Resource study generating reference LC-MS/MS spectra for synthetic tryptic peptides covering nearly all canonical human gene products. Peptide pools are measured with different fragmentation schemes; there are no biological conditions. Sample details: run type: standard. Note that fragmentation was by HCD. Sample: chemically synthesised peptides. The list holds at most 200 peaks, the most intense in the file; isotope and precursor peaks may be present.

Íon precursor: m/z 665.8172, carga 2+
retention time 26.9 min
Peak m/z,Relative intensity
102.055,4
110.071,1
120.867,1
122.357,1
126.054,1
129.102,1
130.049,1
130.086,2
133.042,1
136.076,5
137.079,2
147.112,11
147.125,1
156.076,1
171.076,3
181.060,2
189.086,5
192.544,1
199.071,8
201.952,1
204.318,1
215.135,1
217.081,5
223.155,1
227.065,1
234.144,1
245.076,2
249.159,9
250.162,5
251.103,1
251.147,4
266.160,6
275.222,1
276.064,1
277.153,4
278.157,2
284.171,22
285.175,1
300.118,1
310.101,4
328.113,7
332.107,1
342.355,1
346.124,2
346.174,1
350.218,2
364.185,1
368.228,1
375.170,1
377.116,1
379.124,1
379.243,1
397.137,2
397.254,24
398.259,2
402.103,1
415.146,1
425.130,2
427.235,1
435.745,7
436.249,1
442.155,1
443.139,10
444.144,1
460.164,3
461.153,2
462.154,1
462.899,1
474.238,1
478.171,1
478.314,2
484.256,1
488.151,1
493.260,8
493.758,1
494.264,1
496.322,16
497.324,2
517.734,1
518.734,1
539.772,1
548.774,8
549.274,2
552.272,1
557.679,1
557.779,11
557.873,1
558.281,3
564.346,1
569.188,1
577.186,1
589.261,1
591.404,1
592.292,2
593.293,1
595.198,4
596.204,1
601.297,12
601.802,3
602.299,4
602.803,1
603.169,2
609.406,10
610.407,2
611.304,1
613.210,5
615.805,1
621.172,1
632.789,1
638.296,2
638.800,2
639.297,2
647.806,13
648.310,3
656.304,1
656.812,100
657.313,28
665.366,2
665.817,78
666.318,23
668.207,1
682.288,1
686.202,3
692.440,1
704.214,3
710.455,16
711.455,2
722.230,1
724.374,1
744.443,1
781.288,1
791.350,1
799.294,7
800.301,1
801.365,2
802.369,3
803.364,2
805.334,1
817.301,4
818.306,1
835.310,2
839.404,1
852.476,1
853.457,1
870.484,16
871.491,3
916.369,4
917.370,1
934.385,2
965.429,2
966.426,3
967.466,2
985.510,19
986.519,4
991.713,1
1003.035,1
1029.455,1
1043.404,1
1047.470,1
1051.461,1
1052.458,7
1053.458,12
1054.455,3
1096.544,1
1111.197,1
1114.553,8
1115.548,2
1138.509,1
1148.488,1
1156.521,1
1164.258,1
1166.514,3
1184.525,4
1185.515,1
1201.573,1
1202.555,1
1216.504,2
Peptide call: ESEDC(cam)TLVLHK (high)
Mods: carbamidomethylation on C5 | Chemical formula: C55H91N15O21S | Error: -2.7 ppm | Intensity explained: 76% | Precursor neutral mass: 1329.620 Da
Ions assigned:
102.06 a1+
110.07 imm H
129.10 y1-H2O+
130.09 y1-NH3+
133.04 imm C(cam)
147.11 y1+
189.09 a2+
199.07 b2-H2O+
217.08 b2+
223.16 int LH-CO
227.07 int ED-H2O
245.08 int ED
251.15 int LH
266.16 y2-H2O+
276.06 int DC(cam)
284.17 y2+
285.18 y2+ isotope
328.11 b3-H2O+
332.11 int SED
346.12 b3+
350.22 int VLH
375.17 int C(cam)TL
379.24 y3-H2O+
397.25 y3+
398.26 y3+ isotope
427.24 y7-NH3++
435.75 y7++
436.25 y7++ isotope
443.14 b4-H2O+
444.14 b4-H2O+ isotope
461.15 b4+
462.15 b4+ isotope
474.24 int C(cam)TLV
478.31 y4-H2O+
484.26 y8-H2O++
493.26 y8++
493.76 y8++ isotope
494.26 y8++ 2nd isotope
496.32 y4+
497.32 y4+ isotope
548.77 y9-H2O++
549.27 y9-H2O++ isotope
557.78 y9++
558.28 y9++ isotope
592.29 y10-H2O++
601.30 y10++
601.80 y10++ isotope
602.30 y10++ 2nd isotope
602.80 y10++ 3rd isotope
603.17 b5-H2O+
609.41 y5+
610.41 y5+ isotope
656.81 p-H2O++
657.31 p-H2O++ isotope
665.82 p++
666.32 p++ isotope
692.44 y6-H2O+
704.21 b6-H2O+
710.46 y6+
711.46 y6+ isotope
722.23 b6+
817.30 b7-H2O+
818.31 b7-H2O+ isotope
835.31 b7+
852.48 y7-H2O+
853.46 y7-NH3+
870.48 y7+
871.49 y7+ isotope
916.37 b8-H2O+
917.37 b8-H2O+ isotope
934.39 b8+
985.51 y8+
986.52 y8+ isotope
1029.46 b9-H2O+
1047.47 b9+
1096.54 y9-H2O+
1114.55 y9+
1115.55 y9+ isotope
1156.52 a10+
1166.51 b10-H2O+
1184.53 b10+
1201.57 y10+